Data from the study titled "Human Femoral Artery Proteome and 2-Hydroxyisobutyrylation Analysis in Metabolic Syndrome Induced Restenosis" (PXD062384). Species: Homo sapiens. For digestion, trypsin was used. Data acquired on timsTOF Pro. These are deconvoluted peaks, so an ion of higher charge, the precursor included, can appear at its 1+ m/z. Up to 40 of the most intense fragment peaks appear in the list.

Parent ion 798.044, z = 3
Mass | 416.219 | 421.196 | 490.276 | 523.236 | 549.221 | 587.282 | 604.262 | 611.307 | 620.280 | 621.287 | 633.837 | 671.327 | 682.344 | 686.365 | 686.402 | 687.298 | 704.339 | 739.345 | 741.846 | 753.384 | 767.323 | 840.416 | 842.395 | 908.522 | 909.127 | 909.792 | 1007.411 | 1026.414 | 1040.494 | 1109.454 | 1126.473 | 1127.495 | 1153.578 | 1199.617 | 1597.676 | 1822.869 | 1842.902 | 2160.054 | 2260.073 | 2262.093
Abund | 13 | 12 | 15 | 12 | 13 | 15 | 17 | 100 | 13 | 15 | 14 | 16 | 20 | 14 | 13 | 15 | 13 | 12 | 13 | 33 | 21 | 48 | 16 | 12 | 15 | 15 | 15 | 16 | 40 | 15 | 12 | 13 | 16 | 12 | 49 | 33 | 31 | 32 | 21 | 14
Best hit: MTGGGFGGC[+57.0215]TVTLLEASAAPHAMR - good, 90%
Modified residues: carbamidomethylation on C9
Elemental formula: C100H162N30O32S3
Protein's organism: Homo sapiens
Measured neutral mass: 2391.110 Da
Order taken from the database: M1-T2, G3-T12, E15-A16, P20-R24
Explained peaks:
y5	611.307
y6	682.344
y7	753.384
y8	840.416
y10	1040.494
y11	1153.578
y12^2	633.837
y22	2160.054
b12	1126.473
b11-H2O	1007.411